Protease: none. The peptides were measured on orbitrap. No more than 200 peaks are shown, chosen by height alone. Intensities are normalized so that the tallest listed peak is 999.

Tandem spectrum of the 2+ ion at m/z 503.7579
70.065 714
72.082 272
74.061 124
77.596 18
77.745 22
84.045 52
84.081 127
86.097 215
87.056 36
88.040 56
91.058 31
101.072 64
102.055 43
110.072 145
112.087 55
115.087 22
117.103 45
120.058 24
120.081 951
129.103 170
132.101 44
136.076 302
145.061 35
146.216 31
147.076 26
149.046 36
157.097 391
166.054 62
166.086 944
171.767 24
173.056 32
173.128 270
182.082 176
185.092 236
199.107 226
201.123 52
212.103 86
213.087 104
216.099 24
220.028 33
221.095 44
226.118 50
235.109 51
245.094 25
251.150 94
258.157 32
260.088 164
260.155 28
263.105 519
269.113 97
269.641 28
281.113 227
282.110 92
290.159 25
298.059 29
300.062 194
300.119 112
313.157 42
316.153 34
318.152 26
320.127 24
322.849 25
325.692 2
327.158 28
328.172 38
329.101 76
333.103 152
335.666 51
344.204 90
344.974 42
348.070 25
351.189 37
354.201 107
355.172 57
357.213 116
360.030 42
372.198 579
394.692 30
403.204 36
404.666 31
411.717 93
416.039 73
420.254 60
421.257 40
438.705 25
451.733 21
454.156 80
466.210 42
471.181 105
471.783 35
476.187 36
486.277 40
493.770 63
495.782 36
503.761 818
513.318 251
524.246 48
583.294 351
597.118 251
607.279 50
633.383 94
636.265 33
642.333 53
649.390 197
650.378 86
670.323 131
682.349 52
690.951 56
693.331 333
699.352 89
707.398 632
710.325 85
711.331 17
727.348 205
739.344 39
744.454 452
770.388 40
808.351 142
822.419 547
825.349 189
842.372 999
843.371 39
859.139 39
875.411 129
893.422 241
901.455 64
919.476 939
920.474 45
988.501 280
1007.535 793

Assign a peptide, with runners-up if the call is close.
1) SPDGELYIL | 0.90

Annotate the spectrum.
y1: 132.10
y5: 650.38
y6: 707.40
y7: 822.42
y8: 919.48
b2: 185.09
b3: 300.12
b8: 875.41
y8-18: 901.46
b3-18: 282.11
a2: 157.10
precursor^2: 503.76
imm(P): 70.07
imm(E-18): 84.05
imm(L/I): 86.10
imm(D): 88.04
imm(E): 102.06
imm(Y): 136.08
y8 isotope: 920.47
Further peaks fit a co-eluting peptide: RTNPNSGDF (2+), giving y1 166.09, b2 258.16, y2 281.11, b3 372.20, b5 583.29, y6 636.27, b6 670.32, b7 727.35, b8 842.37